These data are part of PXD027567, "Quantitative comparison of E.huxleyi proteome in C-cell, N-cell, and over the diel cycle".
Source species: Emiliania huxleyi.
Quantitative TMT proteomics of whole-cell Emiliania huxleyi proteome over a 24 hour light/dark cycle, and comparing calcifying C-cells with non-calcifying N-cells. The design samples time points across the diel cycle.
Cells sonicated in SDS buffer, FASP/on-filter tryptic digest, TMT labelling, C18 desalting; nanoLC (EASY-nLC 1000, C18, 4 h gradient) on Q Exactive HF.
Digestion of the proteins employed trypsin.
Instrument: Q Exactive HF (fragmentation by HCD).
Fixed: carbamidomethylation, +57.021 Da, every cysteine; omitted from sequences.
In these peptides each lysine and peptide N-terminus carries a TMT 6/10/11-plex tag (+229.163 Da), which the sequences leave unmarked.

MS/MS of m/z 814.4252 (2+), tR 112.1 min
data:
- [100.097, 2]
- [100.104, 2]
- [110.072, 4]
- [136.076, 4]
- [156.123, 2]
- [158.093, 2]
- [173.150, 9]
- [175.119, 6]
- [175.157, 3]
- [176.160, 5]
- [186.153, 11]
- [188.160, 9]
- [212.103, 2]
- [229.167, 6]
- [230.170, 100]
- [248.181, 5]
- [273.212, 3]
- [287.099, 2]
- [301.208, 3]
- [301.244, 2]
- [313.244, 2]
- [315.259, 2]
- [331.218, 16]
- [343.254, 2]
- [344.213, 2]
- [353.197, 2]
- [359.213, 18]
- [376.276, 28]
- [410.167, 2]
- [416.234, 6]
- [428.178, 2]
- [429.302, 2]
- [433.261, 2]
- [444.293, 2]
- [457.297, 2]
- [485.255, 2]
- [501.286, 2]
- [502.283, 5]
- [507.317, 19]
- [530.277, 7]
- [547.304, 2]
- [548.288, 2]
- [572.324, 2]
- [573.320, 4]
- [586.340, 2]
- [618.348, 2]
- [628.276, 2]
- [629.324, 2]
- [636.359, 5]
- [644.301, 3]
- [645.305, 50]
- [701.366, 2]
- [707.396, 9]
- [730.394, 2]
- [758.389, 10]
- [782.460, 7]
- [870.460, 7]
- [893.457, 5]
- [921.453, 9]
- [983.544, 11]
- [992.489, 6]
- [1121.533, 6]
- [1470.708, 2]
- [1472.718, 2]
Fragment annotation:
- y1, 376.276
- y2, 507.317
- y3, 636.359
- y4, 707.396
- y5, 870.460
- y6, 983.544
- b1, 359.213
- b2, 416.234
- b3, 530.277
- b4, 645.305
- b5, 758.389
- b6, 921.453
- b7, 992.489
- b8, 1121.533
- y3-H2O, 618.348
- b4-NH3, 628.276
- a1, 331.218
- a3, 502.283
- a5, 730.394
- a6, 893.457
- GND internal, 287.099
- immonium Y, 136.076
- whole tag, 230.170
Ranked matches:
- EGNDLYAEMK (prob. 99%)
Modified residues: only the fixed ones
Calculated monoisotopic mass: 1626.8329 Da
Mass error: +1.8 ppm
Backbone bonds with an ion: 9 of 9
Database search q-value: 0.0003
Protein: ATP synthase subunit beta, chloroplastic (atpB, Q4G3C8)
Location: 191-200
Taxon: Emiliania huxleyi
Order not shown by the fragments: none